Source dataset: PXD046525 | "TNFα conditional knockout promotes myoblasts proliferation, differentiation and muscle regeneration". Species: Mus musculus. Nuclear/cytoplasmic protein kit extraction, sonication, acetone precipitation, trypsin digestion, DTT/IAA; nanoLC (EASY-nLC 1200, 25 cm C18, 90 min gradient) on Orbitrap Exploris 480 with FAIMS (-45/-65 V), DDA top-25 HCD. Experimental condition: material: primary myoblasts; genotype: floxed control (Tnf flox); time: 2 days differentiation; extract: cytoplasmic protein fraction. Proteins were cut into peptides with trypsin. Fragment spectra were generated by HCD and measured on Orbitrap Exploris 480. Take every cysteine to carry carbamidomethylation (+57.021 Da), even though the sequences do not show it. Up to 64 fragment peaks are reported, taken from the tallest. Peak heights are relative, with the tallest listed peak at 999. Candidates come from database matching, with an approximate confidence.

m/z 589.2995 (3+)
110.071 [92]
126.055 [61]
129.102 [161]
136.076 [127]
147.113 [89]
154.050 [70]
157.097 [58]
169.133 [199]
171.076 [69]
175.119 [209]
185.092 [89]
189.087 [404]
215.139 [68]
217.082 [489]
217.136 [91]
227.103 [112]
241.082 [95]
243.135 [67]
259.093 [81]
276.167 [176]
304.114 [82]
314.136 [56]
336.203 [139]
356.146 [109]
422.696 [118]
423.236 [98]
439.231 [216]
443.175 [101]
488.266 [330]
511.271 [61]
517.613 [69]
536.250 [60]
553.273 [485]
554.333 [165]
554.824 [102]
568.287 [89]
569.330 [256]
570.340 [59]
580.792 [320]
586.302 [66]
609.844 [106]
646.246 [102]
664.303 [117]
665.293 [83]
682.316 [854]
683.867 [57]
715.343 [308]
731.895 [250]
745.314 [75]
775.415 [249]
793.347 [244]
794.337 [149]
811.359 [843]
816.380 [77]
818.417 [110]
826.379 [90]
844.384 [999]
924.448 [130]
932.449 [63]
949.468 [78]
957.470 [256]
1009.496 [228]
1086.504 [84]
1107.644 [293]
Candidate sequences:
1. SESPEEPALEKPPLDK	probable, 90%
Modifications: none
Elemental formula: C77H124N18O29
Calculated monoisotopic mass: 1764.8782 Da
Precursor error: -0.8 ppm
Bond coverage: 5 of 15
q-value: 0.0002
Taxon: Mus musculus
Stretches of unproven order: S1-E2, P4-E6, P7-K11, P12-D15
Fragment ions:
b2: 217.082
a2: 189.087
y13+++: 488.266
y10: 1107.644
y5: 569.330
y13++: 731.895
y14++: 775.415
y1-H2O: 129.102
int(PEE): 356.146
y11-H2O++: 609.844
int(ESPE): 443.175
y1: 147.113
b3: 304.114
int(ESP): 314.136
Likely also present: VVHSYEELEENYTR (3+, m/z 589.95): y1 175.119, y2 276.167, b3 336.203, b4 423.236, y3 439.231, y4 553.273, b5 586.302, y5 682.316, b6 715.343, y6 811.359, b7 844.384, y7 924.448, b8 957.470